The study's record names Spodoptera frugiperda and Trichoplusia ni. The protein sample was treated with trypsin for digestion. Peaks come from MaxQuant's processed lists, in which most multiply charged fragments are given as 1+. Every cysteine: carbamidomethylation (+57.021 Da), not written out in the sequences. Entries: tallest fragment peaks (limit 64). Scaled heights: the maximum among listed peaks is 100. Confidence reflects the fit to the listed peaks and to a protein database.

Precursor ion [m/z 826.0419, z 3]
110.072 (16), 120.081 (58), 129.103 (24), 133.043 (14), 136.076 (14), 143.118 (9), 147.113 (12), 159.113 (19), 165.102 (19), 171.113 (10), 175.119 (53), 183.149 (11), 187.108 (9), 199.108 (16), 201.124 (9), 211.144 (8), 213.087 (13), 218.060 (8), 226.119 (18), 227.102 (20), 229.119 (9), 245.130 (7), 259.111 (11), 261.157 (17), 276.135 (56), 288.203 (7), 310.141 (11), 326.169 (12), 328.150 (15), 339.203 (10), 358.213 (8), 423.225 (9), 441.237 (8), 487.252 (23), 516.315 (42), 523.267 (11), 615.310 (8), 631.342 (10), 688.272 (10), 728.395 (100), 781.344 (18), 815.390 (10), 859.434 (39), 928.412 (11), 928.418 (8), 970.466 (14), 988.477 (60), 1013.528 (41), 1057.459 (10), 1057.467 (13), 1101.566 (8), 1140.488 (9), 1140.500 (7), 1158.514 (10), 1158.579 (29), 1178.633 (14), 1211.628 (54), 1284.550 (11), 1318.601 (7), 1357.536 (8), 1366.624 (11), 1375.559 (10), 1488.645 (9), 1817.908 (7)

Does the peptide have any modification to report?
No modification to report.

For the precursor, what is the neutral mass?
Evaluating 3 × (m/z − 1.00728) gives 2475.104 Da.

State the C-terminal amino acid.
Arginine, symbol R.

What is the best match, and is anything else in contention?
KQEHEEFETCGIEMPDLLDR, 0.99

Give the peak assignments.
y1 175.119, y4 516.315, y5 631.342, y6 728.395, y7 859.434, y8 988.477, y9 1101.566, y10 1158.579, b4 523.267, b6 781.344, b7 928.418, b8 1057.459, b9 1158.514, b11 1375.559, b12 1488.645, y8-H2O 970.466, b2-H2O++ 120.081, b9-H2O 1140.500, a3 358.213, internal GI-CO 143.118, internal GI 171.113, internal DL-CO 201.124, internal PD 213.087, internal CG 218.060, internal DL 229.119, internal PDL 326.169, immonium H 110.072, immonium C(cam) 133.043